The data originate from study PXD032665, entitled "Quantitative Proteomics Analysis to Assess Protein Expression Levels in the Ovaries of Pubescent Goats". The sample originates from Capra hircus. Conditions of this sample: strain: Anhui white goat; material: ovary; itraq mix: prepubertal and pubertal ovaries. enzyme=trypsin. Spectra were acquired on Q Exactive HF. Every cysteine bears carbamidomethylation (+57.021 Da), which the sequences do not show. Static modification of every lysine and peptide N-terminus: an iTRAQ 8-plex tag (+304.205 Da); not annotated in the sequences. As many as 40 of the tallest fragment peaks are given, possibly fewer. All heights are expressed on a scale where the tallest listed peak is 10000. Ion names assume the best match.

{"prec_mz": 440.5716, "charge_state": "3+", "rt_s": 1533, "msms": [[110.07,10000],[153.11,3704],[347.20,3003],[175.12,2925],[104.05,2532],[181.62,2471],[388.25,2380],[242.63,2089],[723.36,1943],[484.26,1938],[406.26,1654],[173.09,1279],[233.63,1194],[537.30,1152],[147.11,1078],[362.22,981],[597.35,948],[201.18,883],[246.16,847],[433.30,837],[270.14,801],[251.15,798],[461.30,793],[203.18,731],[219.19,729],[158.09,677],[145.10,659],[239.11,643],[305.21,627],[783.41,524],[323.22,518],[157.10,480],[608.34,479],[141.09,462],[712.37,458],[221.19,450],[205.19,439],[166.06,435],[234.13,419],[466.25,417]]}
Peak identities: y1 +R at 175.12; y2 +A at 246.16; y3 +T at 347.20; y4 +H at 484.26; y4²⁺ at 242.63; y5 +L at 597.35; y6 +D at 712.37; y7 +A at 783.41; b1 +T at 406.26; b2 +M at 537.30; b3 +A at 608.34; b4 +D at 723.36; y1-NH3 at 158.09; y4-H2O at 466.25; y4-H2O²⁺ at 233.63; internal TA-CO at 145.10; internal TA at 173.09; internal HT at 239.11; internal LH at 251.15; M immonium at 104.05; H immonium at 110.07; intact tag at 305.21
Ranked matches:
1. TMADLHTAR, 99%
Modifications: only the fixed ones
Chemical formula: C48[13C]7H94N17[15N]O17S
Precursor mass error: -3.1 ppm
Share of listed intensity explained: 66%